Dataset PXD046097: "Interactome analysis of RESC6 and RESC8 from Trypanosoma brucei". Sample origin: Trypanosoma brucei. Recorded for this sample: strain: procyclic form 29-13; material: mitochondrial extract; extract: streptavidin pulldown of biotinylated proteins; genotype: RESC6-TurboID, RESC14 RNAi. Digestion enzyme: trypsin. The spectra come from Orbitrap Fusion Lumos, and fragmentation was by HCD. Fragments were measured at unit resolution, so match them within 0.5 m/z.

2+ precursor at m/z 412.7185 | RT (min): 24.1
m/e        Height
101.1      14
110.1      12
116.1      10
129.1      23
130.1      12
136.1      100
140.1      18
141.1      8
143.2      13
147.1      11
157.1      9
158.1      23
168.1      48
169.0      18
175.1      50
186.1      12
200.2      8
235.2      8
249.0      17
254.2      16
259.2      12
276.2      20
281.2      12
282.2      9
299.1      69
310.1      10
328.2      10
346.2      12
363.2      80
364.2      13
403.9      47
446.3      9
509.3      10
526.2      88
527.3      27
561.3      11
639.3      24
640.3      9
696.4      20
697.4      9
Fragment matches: 175.1 = y1 +R | 276.2 = y2 +T | 363.2 = y3 +S | 526.2 = y4 +Y | 639.3 = y5 +I | 696.4 = y6 +G | 186.1 = b2 +QG | 299.1 = b3 +I | 157.1 = y1-H2O | 259.2 = y2-NH3 | 346.2 = y3-NH3 | 509.3 = y4-NH3 | 168.1 = b2-H2O | 281.2 = b3-H2O | 101.1 = a1 | 158.1 = a2 or y1-NH3 | 403.9 = precursor-H2O++ | 136.1 = Y immonium | 364.2 = y3 iso1 | 527.3 = y4 iso1 | 640.3 = y5 iso1 | 697.4 = y6 iso1
Sequence: QGIYSTR
Confidence: 0.99
Mods: none
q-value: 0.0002
Protein: Complex 1 LYR protein domain-containing protein (Tb10.61.1790, Q388C0)
Observed mass: 823.422 Da